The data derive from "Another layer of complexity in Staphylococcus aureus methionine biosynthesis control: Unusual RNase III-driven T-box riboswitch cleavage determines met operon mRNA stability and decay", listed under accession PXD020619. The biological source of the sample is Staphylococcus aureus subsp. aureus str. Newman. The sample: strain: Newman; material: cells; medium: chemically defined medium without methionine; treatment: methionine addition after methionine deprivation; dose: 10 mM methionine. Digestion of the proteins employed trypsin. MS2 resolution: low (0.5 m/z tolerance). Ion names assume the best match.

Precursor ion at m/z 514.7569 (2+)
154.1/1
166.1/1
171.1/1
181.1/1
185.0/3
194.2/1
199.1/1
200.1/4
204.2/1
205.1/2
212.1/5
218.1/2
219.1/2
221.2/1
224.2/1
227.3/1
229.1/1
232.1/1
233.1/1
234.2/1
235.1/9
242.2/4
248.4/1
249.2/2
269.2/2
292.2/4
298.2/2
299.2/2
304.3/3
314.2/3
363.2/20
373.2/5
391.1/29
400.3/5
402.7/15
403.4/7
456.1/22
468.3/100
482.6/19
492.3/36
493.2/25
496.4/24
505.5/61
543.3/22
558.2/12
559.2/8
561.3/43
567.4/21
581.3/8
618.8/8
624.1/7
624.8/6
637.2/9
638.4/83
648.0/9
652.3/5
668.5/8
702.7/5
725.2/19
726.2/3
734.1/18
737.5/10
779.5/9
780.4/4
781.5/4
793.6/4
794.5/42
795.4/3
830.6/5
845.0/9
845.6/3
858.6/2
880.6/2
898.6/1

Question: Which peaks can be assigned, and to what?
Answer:
235.1 b2
242.2 y2
292.2 b3
363.2 a4
373.2 b4-H2O
391.1 b4
468.3 y4
505.5 precursor-H2O++
543.3 b6-H2O
561.3 b6
567.4 y5
638.4 y6
737.5 y7
794.5 y8
795.4 y8 M+1

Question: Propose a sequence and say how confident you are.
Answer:
1. SM[Oxidation]GVAVPEGR[Label:13C(6)15N(4)] - 0.99

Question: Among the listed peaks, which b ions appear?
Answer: b2, b3, b4 and b6.

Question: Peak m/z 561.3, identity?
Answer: m/z 561.3 is b6: the first 6 residues (SMGVAV), charge 1+.